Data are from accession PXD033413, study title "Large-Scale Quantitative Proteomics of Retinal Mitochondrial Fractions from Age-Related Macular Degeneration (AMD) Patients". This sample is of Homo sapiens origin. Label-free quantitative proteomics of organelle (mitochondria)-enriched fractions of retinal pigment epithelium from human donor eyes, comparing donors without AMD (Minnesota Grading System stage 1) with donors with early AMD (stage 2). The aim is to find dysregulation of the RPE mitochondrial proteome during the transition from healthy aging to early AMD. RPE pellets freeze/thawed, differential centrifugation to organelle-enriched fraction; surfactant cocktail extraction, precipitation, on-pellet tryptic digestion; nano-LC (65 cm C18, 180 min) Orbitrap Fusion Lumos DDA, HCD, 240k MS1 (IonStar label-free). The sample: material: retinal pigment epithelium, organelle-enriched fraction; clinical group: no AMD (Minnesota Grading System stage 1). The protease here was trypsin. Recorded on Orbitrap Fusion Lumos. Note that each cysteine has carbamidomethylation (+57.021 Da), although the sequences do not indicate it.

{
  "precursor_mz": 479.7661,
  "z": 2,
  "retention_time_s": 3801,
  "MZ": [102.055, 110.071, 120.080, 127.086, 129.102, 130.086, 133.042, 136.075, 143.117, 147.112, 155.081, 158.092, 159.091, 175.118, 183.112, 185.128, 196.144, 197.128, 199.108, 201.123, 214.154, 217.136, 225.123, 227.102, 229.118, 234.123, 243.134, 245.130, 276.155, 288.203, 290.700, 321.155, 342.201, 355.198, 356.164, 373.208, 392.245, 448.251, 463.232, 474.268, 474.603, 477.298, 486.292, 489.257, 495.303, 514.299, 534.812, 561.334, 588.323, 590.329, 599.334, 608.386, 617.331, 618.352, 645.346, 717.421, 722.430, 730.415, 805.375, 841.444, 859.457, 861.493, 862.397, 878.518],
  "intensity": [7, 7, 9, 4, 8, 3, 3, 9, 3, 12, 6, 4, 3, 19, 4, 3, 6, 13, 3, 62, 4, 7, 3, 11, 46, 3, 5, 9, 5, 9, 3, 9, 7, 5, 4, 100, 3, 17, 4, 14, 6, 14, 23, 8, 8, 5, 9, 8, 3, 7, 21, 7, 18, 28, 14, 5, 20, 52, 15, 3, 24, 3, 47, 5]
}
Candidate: VELMLPEK (prob. 0.99)
Modified residues: none; Calculated monoisotopic mass: 957.5205 Da; Explained intensity: 51%; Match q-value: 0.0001; Protein's organism: Homo sapiens; Precursor neutral mass: 957.518 Da; Residues whose order the peaks leave open: none
Ions assigned:
m/z 373.208: y3
m/z 201.123: a2
m/z 730.415: y6
m/z 229.118: b2
m/z 859.457: y7
m/z 486.292: y4
m/z 617.331: y5
m/z 147.112: y1
m/z 227.102: internal PE
m/z 245.130: internal LM
m/z 129.102: y1-18
m/z 342.201: b3
m/z 102.055: immonium E
m/z 217.136: internal LM-28
m/z 355.198: y3-18
m/z 243.134: internal EL
m/z 276.155: y2
m/z 841.444: y7-18
m/z 225.123: internal EL-18
m/z 199.108: internal PE-28
m/z 130.086: y1-17